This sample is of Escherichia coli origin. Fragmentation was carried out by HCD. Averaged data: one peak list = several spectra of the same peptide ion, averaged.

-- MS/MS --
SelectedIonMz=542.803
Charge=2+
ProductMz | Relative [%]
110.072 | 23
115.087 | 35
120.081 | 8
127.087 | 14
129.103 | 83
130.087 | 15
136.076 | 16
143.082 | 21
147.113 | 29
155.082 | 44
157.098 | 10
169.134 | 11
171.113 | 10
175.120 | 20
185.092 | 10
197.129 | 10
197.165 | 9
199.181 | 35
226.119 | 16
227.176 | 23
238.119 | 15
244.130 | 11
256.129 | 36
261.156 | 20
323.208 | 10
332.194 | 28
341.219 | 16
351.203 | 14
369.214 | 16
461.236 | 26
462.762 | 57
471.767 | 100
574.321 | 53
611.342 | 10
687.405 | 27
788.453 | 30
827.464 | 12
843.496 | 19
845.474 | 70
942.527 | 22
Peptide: AAPGTILEANK [99%]
Chemical formula: C47H81N13O16
Calculated mass: 1083.5924 Da
Organism: Escherichia coli
Residues whose order the peaks leave open: none
What each peak is:
| m/z | ion |
|---|---|
| 147.113 | y1 |
| 261.156 | y2 |
| 332.194 | y3 |
| 461.236 | y4 |
| 574.321 | y5 |
| 687.405 | y6 |
| 788.453 | y7 |
| 845.474 | y8 |
| 942.527 | y9 |
| 471.767 | y9++ |
| 143.082 | b2 |
| 129.103 | y1-H2O |
| 130.087 | y1-NH3 |
| 244.130 | y2-NH3 |
| 827.464 | y8-H2O |
| 462.762 | y9-H2O++ |
| 115.087 | a2 |
| 127.087 | int(PG-CO) |
| 155.082 | int(PG) |
| 199.181 | int(IL-CO) |
| 226.119 | int(APG) |
| 227.176 | int(IL) |
| 238.119 | int(PGT-H2O) |
| 256.129 | int(PGT) |
| 369.214 | int(PGTI) |
| 611.342 | int(PGTILE) |